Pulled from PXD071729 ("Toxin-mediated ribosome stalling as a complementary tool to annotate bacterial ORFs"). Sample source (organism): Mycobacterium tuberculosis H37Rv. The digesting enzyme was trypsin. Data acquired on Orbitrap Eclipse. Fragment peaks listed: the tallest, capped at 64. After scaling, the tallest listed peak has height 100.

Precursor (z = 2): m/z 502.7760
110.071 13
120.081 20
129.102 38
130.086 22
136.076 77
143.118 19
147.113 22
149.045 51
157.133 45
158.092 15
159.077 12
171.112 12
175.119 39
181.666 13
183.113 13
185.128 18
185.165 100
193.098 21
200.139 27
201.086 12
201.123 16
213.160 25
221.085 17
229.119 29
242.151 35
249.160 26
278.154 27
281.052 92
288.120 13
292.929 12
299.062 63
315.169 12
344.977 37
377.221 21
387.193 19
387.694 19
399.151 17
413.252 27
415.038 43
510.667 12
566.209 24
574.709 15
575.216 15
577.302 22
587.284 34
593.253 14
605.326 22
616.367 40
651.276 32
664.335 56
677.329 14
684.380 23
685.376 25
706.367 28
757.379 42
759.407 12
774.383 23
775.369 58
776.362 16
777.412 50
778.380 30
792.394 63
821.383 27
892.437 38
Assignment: VLQSAEVMK - almost certain
Formula: C43H77N11O14S
Monoisotopic mass: 1003.5372 Da
Mass error: +0.2 ppm
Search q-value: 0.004
Protein match: Methionine synthase (metH, O33259)
Residues: 702-710
Taxon: Mycobacterium tuberculosis
Observed mass: 1003.537 Da
Termini: one end was not made by the enzyme
Interpreted peaks:
110.071 13 n/a
120.081 20 n/a
129.102 38 y1-H2O
130.086 22 y1-NH3
136.076 77 n/a
143.118 19 n/a
147.113 22 y1
149.045 51 n/a
157.133 45 n/a
158.092 15 n/a
159.077 12 n/a
171.112 12 n/a
175.119 39 n/a
181.666 13 n/a
183.113 13 n/a
185.128 18 n/a
185.165 100 a2
193.098 21 n/a
200.139 27 n/a
201.086 12 n/a
201.123 16 n/a
213.160 25 b2
221.085 17 n/a
229.119 29 n/a
242.151 35 n/a
249.160 26 n/a
278.154 27 y2
281.052 92 n/a
288.120 13 SAE internal
292.929 12 n/a
299.062 63 n/a
315.169 12 n/a
344.977 37 n/a
377.221 21 y3
387.193 19 n/a
387.694 19 y7-H2O^2
399.151 17 n/a
413.252 27 n/a
415.038 43 n/a
510.667 12 n/a
566.209 24 n/a
574.709 15 n/a
575.216 15 n/a
577.302 22 y5
587.284 34 n/a
593.253 14 n/a
605.326 22 n/a
616.367 40 n/a
651.276 32 n/a
664.335 56 y6
677.329 14 n/a
684.380 23 n/a
685.376 25 n/a
706.367 28 n/a
757.379 42 n/a
759.407 12 n/a
774.383 23 y7-H2O
775.369 58 y7-NH3
776.362 16 n/a
777.412 50 n/a
778.380 30 n/a
792.394 63 y7
821.383 27 n/a
892.437 38 n/a